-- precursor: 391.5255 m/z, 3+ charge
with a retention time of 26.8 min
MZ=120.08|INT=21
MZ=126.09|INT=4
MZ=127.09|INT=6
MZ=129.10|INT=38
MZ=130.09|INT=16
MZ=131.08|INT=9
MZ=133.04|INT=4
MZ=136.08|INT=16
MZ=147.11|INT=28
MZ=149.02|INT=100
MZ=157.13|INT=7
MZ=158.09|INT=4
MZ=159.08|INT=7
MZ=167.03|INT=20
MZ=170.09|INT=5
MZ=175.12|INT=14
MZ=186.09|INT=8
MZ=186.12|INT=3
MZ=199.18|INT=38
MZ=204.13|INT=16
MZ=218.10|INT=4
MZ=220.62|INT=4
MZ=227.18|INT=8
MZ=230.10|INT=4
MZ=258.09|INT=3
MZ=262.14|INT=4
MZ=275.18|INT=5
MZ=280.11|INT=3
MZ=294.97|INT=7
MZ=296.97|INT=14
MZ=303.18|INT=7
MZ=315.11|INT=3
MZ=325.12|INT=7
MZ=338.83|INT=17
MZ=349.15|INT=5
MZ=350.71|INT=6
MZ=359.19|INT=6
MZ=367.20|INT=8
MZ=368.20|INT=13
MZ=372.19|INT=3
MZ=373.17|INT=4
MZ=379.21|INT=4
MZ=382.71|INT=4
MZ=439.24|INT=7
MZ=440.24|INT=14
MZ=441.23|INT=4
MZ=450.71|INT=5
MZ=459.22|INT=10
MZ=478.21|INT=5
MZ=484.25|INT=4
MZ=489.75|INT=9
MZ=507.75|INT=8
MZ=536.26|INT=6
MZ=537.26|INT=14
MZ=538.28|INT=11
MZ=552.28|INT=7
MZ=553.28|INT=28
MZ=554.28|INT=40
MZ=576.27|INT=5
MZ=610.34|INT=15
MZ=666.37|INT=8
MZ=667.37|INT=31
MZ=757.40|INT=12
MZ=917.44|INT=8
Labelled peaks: imm. F (120.08); y8^3 (338.83); y5 (610.34); y1 (175.12); y3 (440.24); y6 (757.40); y7^2 (459.22); a2 (131.08); y8^2 (507.75); y7 (917.44); y2 (303.18); b2 (159.08); y9^2 (536.26); y7-NH3^2 (450.71); y1-NH3 (158.09); y6^2 (379.21); imm. C(cam) (133.04); y3^2 (220.62)
Likeliest peptide: TGPC(+57.02)FGLHQR
Reliability: almost certain
Modifications: carbamidomethylation on C4 | Molecular formula: C50H77N17O14S | Calculated monoisotopic mass: 1171.5557 Da | Share of listed intensity explained: 22% | Backbone bonds with an ion: 8 of 9 | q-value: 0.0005 | Observed mass: 1171.555 Da | Order not fixed by the main ion series: G6-L7

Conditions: The sample material stems from Dicentrarchus labrax. Sample conditions: material: blood serum. Enzyme: trypsin. MS/MS acquired on Orbitrap Exploris 480.